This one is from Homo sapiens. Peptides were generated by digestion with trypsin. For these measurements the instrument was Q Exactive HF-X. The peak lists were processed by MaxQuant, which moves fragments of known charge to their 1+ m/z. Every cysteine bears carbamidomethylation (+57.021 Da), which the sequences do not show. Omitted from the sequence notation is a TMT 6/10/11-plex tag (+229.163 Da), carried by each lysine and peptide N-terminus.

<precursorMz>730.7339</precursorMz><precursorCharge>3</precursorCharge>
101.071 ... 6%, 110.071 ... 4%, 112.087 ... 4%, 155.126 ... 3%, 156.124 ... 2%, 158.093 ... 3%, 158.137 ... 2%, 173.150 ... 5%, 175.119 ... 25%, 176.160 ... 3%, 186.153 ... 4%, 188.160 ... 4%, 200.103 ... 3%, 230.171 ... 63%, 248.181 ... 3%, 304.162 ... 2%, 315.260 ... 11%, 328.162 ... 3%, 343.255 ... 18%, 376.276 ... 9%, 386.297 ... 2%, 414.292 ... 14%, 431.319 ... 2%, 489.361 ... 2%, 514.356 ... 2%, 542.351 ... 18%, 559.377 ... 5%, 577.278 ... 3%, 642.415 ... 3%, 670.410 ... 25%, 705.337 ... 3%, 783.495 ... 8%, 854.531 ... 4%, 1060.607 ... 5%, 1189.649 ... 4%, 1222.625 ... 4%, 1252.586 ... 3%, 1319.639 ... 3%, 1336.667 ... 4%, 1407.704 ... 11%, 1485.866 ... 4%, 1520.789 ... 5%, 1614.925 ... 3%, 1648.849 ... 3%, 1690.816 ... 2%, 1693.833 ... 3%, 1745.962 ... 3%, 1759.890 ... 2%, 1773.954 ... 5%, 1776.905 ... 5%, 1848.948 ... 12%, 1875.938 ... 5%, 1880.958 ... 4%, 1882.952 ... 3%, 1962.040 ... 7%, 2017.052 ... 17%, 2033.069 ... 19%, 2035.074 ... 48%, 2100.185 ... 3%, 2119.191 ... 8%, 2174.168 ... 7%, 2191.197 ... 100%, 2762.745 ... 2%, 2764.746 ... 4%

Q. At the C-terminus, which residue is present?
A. Arginine [R].

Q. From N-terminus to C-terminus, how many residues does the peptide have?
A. Its length is 14 residues.

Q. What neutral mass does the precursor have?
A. Taking the proton mass 1.00728 off the m/z and then multiplying by 3 gives 2189.180 Da.

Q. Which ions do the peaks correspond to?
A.
* 101.071 = immonium Q
* 112.087 = immonium R-NH3
* 158.093 = y1-NH3
* 175.119 = y1
* 230.171 = whole tag
* 304.162 = y2
* 315.260 = a1
* 328.162 = int. AQQ
* 343.255 = b1
* 386.297 = a2
* 414.292 = b2
* 514.356 = a3
* 542.351 = b3
* 577.278 = y4
* 642.415 = a4
* 670.410 = b4
* 705.337 = y5
* 783.495 = b5
* 854.531 = b6
* 1222.625 = y7
* 1319.639 = y8-NH3
* 1336.667 = y8
* 1407.704 = y9
* 1485.866 = b9
* 1520.789 = y10
* 1648.849 = y11
* 1745.962 = a11
* 1759.890 = y12-NH3
* 1773.954 = b11
* 1776.905 = y12

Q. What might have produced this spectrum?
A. {"LAQQIANCKQCIER": 0.99}

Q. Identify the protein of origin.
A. E3 ubiquitin-protein ligase Midline-1 (MID1, O15344), residues 295 to 308.

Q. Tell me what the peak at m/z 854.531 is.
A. The peak at m/z 854.531 is b6: the first 6 residues (LAQQIA), charge 1+.